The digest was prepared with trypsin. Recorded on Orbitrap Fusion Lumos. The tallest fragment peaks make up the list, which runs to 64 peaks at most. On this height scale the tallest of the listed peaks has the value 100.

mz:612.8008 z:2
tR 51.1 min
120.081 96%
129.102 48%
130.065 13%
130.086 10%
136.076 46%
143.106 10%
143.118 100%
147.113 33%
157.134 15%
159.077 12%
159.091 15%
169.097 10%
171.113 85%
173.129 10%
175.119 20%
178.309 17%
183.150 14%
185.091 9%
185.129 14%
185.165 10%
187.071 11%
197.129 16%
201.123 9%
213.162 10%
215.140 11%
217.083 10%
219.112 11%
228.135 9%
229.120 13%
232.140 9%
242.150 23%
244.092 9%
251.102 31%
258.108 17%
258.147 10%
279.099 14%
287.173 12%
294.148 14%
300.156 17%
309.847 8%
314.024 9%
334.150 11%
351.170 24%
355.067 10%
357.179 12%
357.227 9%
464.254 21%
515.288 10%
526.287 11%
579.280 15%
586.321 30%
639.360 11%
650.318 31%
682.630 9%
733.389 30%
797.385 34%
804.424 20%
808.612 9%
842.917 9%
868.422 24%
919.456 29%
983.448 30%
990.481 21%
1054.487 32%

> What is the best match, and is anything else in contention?
GLADAFADLGM(+15.99)K, near certain

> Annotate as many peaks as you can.
  147.113 y1
  294.148 y2
  351.170 y3
  464.254 y4
  579.280 y5
  650.318 y6
  797.385 y7
  868.422 y8
  983.448 y9
  1054.487 y10
  171.113 b2
  242.150 b3
  357.179 b4
  129.102 y1-18
  130.086 y1-17
  287.173 y3-64
  586.321 y6-64
  733.389 y7-64
  804.424 y8-64
  919.456 y9-64
  143.118 a2
  157.134 int LA-28
  159.077 int AD-28
  185.129 int LA
  187.071 int AD
  201.123 int DL-28
  219.112 int AF
  229.120 int DL
  258.108 int ADA
  300.156 int LAD
  120.081 F immonium

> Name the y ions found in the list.
y1, y2, y3, y4, y5, y6, y7, y8, y9 and y10.

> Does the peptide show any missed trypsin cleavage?
None present.